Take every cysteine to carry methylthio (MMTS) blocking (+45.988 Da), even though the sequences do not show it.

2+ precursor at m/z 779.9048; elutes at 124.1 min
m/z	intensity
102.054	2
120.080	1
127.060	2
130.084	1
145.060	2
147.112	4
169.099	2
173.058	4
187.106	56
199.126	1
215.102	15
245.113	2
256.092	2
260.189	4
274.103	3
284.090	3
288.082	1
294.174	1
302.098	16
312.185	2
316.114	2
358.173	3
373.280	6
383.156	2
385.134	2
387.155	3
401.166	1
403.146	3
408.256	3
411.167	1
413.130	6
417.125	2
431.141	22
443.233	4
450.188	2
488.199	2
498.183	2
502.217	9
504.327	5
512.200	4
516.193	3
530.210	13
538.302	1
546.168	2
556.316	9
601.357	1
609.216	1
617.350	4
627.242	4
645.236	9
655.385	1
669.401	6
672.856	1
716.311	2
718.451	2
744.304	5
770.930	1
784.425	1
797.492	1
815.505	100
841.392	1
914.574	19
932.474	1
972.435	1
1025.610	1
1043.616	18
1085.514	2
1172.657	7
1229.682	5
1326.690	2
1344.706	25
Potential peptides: {"DVN[Deamidated]GEEVPTLMLIK": "firm, 99%"}
Chemical formula: C68H115N15O24S | Precursor mass error: -0.6 ppm | Share of listed intensity explained: 78% | Backbone bonds with an ion: 9 of 13 | Source protein: Large ribosomal subunit protein uL10 (HPBE_LOCUS182, A0A183F257) | Position in protein: 490-503 | Order not shown by the fragments: D1-V2, T9-M11
Peak identities: 815.505 (y7) | 187.106 (a2) | 1344.706 (y12) | 431.141 (int N[Deamidated]GEE) | 914.574 (y8) | 1043.616 (y9) | 302.098 (int N[Deamidated]GE) | 215.102 (b2) | 556.316 (int PTLML) | 645.236 (b6) | 1172.657 (y10) | 373.280 (y3) | 669.401 (int PTLMLI) | 1229.682 (y11) | 744.304 (b7) | 147.112 (y1) | 443.233 (int PTLM) | 516.193 (b5) | 284.090 (int N[Deamidated]GE-H2O) | 408.256 (y7++) | 387.155 (b4) | 1326.690 (y12-H2O) | 718.451 (y6) | 498.183 (b5-H2O) | 488.199 (a5) | 316.114 (int GEE) | 102.054 (immonium E) | 716.311 (a7) | 1025.610 (y9-H2O) | 797.492 (y7-H2O) | 672.856 (y12++) | 401.166 (int VN[Deamidated]GE) | 130.084 (y1-NH3)

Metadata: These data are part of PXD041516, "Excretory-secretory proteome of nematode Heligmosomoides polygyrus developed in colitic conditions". The sample derives from Heligmosomoides polygyrus bakeri. Sample details: material: excretory-secretory products; time: L4 stage (6 days post infection). The proteins were cleaved with trypsin. Instrument | LTQ Orbitrap Elite.